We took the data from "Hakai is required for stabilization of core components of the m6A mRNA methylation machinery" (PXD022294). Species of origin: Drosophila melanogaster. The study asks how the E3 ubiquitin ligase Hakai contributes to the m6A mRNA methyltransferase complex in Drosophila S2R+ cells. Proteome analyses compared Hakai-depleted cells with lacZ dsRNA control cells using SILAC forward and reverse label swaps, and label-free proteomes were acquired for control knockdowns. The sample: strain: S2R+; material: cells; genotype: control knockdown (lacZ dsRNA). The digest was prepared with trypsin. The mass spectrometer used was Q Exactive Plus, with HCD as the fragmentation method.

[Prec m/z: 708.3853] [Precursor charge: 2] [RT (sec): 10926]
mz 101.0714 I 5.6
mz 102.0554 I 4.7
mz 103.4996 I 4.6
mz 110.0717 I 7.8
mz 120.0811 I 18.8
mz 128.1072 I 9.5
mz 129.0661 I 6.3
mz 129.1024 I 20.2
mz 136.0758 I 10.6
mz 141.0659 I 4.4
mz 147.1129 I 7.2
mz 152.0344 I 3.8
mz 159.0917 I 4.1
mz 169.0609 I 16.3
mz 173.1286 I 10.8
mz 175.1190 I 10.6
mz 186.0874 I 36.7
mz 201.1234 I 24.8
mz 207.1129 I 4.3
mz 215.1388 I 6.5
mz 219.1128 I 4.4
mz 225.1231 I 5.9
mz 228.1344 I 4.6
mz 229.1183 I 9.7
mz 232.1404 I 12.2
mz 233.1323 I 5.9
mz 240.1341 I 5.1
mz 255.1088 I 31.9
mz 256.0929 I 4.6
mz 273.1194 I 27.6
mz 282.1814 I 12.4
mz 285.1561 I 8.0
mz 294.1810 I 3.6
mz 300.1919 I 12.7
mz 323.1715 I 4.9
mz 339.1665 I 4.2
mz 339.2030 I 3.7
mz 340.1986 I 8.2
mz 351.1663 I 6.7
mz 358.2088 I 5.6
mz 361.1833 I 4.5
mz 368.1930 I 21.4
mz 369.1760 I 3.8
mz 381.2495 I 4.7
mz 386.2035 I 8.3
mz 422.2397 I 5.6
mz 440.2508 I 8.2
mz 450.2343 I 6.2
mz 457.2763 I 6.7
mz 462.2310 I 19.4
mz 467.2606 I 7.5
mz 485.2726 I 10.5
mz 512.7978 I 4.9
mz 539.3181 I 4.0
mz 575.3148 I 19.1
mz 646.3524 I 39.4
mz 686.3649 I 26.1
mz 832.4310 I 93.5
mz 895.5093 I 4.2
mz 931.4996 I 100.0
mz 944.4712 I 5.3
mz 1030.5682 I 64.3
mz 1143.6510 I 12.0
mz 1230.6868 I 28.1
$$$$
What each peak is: y(1) at 175.1190; y(2) at 232.1404; y(3) at 361.1833; y(4) at 462.2310; y(5) at 575.3148; y(6) at 646.3524; y(7) at 832.4310; y(8) at 931.4996; y(9) at 1030.5682; y(10) at 1143.6510; y(11) at 1230.6868; b(2) at 186.0874; b(3) at 273.1194; b(4) at 386.2035; b(5) at 485.2726; b(2)-NH3 at 169.0609; b(3)-H2O at 255.1088; b(3)-NH3 at 256.0929; b(4)-H2O at 368.1930; b(4)-NH3 at 369.1760; b(5)-H2O at 467.2606; a(4) at 358.2088; a(5) at 457.2763; internal SL-CO at 173.1286; internal SL at 201.1234; internal IT at 215.1388; internal SLV-H2O at 282.1814; internal SLV at 300.1919; imm. Q at 101.0714; imm. E at 102.0554; imm. W at 159.0917
Possible sequences:
#1 GQSLVVWAITEGR (confidence 99%)
PTMs: none | Formula: C63H102N18O19 | Calculated monoisotopic mass: 1414.7569 Da | Mass error: -0.6 ppm | Intensity explained: 73% | Backbone bonds with an ion: 11 of 12 | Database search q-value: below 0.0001 | Neutral mass: 1414.756 Da | Residues the ladder does not order: G1-Q2